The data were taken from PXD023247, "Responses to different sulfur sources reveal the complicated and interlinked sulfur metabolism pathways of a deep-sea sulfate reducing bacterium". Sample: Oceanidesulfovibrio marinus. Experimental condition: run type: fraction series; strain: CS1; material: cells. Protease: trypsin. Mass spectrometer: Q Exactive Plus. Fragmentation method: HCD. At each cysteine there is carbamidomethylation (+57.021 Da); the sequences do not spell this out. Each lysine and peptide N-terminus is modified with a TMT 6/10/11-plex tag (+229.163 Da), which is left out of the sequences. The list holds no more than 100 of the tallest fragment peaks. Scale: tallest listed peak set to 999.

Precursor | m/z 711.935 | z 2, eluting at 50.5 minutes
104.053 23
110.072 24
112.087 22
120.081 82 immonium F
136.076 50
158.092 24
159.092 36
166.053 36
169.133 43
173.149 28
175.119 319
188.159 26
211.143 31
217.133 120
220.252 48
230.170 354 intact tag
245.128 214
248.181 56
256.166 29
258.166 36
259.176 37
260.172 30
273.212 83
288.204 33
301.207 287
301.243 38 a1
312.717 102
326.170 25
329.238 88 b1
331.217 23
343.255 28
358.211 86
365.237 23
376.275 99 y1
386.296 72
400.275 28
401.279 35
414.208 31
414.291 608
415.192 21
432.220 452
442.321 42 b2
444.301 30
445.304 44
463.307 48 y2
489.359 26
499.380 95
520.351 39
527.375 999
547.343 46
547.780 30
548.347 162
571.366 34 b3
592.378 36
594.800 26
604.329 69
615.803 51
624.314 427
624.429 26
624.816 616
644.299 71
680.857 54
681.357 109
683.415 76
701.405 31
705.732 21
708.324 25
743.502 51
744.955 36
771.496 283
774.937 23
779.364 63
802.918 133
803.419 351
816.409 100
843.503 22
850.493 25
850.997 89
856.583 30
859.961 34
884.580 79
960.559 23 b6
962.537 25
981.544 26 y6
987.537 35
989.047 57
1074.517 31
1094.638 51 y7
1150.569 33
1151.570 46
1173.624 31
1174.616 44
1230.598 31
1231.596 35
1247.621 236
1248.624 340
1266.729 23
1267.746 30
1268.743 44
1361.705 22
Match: VIEFLESK [probable]
Molecular formula: C61[13C]8H113N11[15N]2O18
Monoisotopic mass: 1421.8536 Da
Matched intensity: 9%
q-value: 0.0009
Protein: Dissimilatory sulfite reductase-asociated protein DsvD (DQK91_03405, A0A6P1ZJF5)
Protein's organism: Oceanidesulfovibrio marinus
Precursor neutral mass: 1421.855 Da